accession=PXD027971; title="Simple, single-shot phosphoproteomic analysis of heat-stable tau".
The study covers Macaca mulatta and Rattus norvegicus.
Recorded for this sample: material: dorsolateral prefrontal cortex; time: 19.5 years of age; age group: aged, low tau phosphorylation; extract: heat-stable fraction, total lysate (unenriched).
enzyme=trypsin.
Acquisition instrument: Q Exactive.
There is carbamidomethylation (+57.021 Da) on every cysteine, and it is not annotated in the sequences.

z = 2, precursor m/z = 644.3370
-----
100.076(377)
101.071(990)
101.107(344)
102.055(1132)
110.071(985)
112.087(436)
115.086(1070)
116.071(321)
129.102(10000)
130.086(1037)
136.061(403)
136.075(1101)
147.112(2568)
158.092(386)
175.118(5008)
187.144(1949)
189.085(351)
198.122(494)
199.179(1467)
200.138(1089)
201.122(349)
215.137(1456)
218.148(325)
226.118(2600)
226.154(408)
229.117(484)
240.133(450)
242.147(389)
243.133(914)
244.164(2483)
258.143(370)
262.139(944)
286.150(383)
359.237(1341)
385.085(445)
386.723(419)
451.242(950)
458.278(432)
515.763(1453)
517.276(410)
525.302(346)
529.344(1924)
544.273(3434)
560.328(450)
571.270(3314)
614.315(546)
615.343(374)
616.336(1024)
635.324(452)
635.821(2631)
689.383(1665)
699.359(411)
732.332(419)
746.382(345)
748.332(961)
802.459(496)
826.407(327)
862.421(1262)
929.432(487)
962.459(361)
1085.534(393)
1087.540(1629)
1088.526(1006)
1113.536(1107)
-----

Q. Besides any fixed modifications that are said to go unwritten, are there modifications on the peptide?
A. No reportable modification.

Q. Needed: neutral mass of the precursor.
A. 1286.659 Da, calculated as (m/z − 1.00728) × 2.

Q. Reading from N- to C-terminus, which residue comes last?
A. Arginine [R].

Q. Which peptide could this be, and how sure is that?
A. {"KEEERQEALR": "99%"}

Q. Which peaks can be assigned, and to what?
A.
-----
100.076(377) unknown
101.071(990) Imm-Q
101.107(344) a1
102.055(1132) Imm-E
110.071(985) unknown
112.087(436) Imm-R-NH3
115.086(1070) unknown
116.071(321) unknown
129.102(10000) unknown
130.086(1037) unknown
136.061(403) unknown
136.075(1101) unknown
147.112(2568) unknown
158.092(386) y1-NH3
175.118(5008) y1
187.144(1949) unknown
189.085(351) unknown
198.122(494) unknown
199.179(1467) unknown
200.138(1089) unknown
201.122(349) unknown
215.137(1456) unknown
218.148(325) unknown
226.118(2600) unknown
226.154(408) unknown
229.117(484) unknown
240.133(450) b2-H2O
242.147(389) unknown
243.133(914) unknown
244.164(2483) unknown
258.143(370) b2
262.139(944) unknown
286.150(383) unknown
359.237(1341) y3
385.085(445) unknown
386.723(419) y6^2+
451.242(950) y7^2+
458.278(432) unknown
515.763(1453) y8^2+
517.276(410) unknown
525.302(346) unknown
529.344(1924) unknown
544.273(3434) unknown
560.328(450) unknown
571.270(3314) unknown
614.315(546) unknown
615.343(374) unknown
616.336(1024) y5
635.324(452) parent-H2O^2+
635.821(2631) parent-NH3^2+
689.383(1665) unknown
699.359(411) unknown
732.332(419) unknown
746.382(345) unknown
748.332(961) unknown
802.459(496) unknown
826.407(327) unknown
862.421(1262) unknown
929.432(487) b7
962.459(361) unknown
1085.534(393) unknown
1087.540(1629) unknown
1088.526(1006) unknown
1113.536(1107) b9
-----

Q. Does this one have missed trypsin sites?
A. After K1 and R5; 2 in total.

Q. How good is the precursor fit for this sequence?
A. Calc. m/z 644.3362, error +1.2 ppm.

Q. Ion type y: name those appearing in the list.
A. y1, y3, y5, y6, y7 and y8.